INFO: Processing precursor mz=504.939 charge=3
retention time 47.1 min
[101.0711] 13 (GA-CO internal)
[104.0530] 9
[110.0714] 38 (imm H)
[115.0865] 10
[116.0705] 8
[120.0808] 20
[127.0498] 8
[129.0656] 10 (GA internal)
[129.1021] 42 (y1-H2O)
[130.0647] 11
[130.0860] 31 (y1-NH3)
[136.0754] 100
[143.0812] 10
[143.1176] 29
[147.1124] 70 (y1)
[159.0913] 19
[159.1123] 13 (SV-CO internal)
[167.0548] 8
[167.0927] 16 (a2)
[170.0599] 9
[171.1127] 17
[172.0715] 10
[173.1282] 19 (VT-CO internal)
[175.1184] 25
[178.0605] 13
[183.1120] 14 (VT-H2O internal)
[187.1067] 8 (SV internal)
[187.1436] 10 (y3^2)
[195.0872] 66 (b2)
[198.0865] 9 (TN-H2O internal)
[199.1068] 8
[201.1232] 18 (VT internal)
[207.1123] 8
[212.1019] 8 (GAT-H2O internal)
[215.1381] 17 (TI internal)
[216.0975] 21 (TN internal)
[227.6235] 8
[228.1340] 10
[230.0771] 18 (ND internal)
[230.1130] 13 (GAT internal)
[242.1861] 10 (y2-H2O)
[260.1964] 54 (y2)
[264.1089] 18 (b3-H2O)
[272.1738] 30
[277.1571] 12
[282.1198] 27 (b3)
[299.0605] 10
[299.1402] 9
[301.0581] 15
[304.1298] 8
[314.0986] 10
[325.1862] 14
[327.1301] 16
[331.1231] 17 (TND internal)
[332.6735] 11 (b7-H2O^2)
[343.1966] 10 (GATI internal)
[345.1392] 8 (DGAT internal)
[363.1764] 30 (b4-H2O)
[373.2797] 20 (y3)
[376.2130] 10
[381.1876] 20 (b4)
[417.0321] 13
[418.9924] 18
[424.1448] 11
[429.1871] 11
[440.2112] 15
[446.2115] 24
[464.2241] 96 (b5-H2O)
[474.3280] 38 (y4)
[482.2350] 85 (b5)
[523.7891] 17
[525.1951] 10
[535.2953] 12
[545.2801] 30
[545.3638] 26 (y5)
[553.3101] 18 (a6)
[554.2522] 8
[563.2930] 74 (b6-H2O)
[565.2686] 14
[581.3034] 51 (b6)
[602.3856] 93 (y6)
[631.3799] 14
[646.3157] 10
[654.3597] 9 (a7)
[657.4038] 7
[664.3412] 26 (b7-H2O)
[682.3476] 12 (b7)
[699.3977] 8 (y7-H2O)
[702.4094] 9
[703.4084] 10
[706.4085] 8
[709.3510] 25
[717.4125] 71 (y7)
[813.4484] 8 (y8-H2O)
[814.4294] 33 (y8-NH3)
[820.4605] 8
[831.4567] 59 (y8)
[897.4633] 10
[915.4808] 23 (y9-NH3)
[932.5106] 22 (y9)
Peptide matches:
- GHSVTVTNDGATILK	99%
Monoisotopic mass: 1511.7944 Da; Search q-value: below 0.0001; Neutral mass: 1511.795 Da; Residues whose order the peaks leave open: G1-H2

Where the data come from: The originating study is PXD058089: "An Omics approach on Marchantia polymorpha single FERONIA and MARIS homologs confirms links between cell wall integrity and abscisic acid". Organism(s): Marchantia polymorpha. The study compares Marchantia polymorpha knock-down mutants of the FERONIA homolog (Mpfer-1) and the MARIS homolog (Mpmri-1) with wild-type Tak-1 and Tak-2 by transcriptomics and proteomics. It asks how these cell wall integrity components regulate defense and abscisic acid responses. Peptides were produced with trypsin as the protease. Spectra were recorded on Q Exactive Plus using HCD fragmentation.